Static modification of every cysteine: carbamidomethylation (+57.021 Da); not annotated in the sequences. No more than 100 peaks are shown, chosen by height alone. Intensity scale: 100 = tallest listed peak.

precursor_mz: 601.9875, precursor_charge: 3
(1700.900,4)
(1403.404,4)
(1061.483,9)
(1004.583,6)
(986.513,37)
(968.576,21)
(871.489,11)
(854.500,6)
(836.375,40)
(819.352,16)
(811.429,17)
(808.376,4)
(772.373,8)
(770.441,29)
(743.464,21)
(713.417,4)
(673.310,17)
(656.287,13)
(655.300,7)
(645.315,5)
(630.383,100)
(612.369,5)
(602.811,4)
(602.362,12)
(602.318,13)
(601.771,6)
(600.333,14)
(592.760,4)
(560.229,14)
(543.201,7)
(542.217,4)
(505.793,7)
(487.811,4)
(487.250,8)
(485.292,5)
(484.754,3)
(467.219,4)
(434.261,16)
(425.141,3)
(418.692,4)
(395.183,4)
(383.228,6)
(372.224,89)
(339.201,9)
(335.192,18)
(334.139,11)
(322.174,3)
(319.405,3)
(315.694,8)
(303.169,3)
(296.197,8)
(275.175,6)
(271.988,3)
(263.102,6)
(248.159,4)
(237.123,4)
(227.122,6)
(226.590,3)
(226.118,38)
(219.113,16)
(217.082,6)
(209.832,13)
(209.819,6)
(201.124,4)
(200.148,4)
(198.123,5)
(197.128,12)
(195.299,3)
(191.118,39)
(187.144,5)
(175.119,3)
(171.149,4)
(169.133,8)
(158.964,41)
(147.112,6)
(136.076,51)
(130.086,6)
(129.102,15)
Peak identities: [(147.112, "y1"), (248.159, "y2"), (335.192, "y3"), (434.261, "y4"), (630.383, "y6"), (315.694, "y6^2+"), (743.464, "y7"), (968.576, "y9"), (560.229, "b4"), (673.310, "b5"), (836.375, "b6"), (418.692, "b6^2+"), (467.219, "b7^2+"), (1061.483, "b8"), (129.102, "y1-18"), (130.086, "y1-17"), (612.369, "y6-18"), (854.500, "y8-17"), (395.183, "b3-18"), (542.217, "b4-18"), (543.201, "b4-17"), (655.300, "b5-18"), (656.287, "b5-17"), (772.373, "b6-64"), (819.352, "b6-17"), (645.315, "a5"), (808.376, "a6"), (169.133, "internal-PV-28"), (197.128, "internal-PV"), (198.123, "internal-PQ-28"), (226.118, "internal-PQ"), (296.197, "internal-PVV"), (339.201, "internal-PQI"), (383.228, "internal-PVVS"), (136.076, "imm. Y"), (227.122, "internal-PQ isotope")]
Suggested sequence: QHFM[Oxidation]LYPQIPVVSTK
Conf.: 0.99
Modified residues: oxidation on M4
Precursor error: +1.0 ppm
From protein: DNA-directed RNA polymerase subunit beta (rpoB, A0A060HG39)
Position in protein: 655-669
Taxon: Nitrososphaera viennensis
Measured neutral mass: 1802.941 Da

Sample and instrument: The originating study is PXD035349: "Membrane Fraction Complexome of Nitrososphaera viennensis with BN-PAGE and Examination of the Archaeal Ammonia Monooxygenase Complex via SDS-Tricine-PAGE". The sample under study is from Nitrososphaera viennensis EN76. Sample details: strain: EN76; material: membrane fraction; medium: freshwater medium with ammonium chloride and pyruvate; setting: continuous bioreactor culture; extract: n-dodecyl-beta-D-maltoside solubilised membrane proteins, gel bands. Digestion of the proteins employed trypsin. The spectra were recorded on Q Exactive HF. Note that fragments of known charge are reported as if singly charged.